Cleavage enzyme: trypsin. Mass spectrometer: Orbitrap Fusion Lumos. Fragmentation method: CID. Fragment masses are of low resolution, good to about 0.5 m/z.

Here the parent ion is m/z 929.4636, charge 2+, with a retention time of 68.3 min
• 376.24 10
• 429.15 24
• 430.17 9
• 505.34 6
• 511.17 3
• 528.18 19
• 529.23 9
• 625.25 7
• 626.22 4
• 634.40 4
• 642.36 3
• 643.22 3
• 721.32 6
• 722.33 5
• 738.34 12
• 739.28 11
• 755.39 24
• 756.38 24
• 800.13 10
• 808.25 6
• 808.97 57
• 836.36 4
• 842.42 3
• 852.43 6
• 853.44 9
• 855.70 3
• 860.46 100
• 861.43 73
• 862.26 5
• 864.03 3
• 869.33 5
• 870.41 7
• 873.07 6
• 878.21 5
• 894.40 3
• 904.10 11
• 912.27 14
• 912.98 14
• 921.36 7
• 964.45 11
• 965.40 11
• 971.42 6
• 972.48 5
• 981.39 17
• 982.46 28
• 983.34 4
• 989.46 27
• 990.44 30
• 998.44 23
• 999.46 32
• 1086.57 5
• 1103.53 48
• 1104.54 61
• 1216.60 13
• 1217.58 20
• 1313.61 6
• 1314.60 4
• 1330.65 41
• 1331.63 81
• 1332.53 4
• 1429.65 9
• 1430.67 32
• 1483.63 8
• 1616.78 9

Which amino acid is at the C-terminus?
K = lysine.

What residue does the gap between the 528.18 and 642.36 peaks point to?
Gap: 114.18 | Match: asparagine (N) | Residue mass: 114.04

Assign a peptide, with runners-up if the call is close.
- NQWVNLNEPEEEK(+229.16) 0.99

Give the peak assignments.
mz,ion
376.24,y1
429.15,b3
430.17,b3 iso1
505.34,y2
511.17,b4-NH3
528.18,b4
625.25,b5-NH3
626.22,b5-NH3 iso1
634.40,y3
642.36,b5
738.34,b6-NH3
755.39,b6
842.42,y5-H2O
852.43,b7-NH3
860.46,y5
869.33,b7
971.42,y6-H2O
981.39,b8-NH3
989.46,y6
998.44,b8
1086.57,y7-NH3
1103.53,y7
1216.60,y8
1313.61,y9-NH3
1314.60,y9-NH3 iso1
1330.65,y9
1429.65,y10

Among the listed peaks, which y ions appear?
y1, y2, y3, y5, y6, y7, y8, y9 and y10.